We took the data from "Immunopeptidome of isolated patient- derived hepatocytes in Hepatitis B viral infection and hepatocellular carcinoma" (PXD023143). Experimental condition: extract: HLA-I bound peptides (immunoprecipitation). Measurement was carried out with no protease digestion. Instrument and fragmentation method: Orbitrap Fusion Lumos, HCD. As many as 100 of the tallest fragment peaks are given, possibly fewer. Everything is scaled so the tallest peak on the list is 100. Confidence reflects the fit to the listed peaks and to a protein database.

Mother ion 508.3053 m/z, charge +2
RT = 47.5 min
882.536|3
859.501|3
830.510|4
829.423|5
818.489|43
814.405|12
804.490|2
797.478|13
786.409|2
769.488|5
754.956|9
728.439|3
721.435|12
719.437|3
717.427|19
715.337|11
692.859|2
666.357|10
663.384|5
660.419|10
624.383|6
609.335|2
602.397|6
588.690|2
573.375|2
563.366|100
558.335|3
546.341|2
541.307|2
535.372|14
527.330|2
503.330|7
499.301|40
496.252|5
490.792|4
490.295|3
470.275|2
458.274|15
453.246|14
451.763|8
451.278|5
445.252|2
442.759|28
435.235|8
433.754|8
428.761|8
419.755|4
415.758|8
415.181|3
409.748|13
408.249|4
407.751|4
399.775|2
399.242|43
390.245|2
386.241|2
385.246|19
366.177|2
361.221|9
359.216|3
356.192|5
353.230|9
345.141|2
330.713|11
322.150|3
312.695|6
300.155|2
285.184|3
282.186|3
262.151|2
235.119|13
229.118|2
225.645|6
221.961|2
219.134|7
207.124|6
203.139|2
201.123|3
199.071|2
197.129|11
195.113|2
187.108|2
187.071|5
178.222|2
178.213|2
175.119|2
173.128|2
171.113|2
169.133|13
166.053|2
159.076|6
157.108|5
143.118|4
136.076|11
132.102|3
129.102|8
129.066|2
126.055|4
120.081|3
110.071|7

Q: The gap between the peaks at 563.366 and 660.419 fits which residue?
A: Spacing 97.053 -> proline (P), residue mass 97.053.

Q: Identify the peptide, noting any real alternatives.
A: RPVPLPHSL (high)

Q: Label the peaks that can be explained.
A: {"b5": 563.366, "b7++": 399.242, "precursor-H2O++": 499.301, "b8++": 442.759, "y4": 453.246, "a5": 535.372, "int PH": 235.119, "int PV-CO": 169.133, "b7": 797.478, "int PV": 197.129, "b6++": 330.713, "b6": 660.419, "b3": 353.230, "y4-H2O": 435.235, "b8-H2O++": 433.754, "y2": 219.134, "Imm-H": 110.071, "int PH-CO": 207.124, "b4++": 225.645, "a7": 769.488, "y3": 356.192, "y6": 663.384, "int PHS": 322.150, "b5++": 282.186, "y8": 859.501, "y2-H2O": 201.123, "y1": 132.102, "b5-NH3": 546.341, "int PLPH": 445.252}

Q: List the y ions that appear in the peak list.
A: y1, y2, y3, y4, y6 and y8.

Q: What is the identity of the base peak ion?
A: The ion at m/z 563.366 is b5, corresponding to the first 5 residues (RPVPL), charge 1+.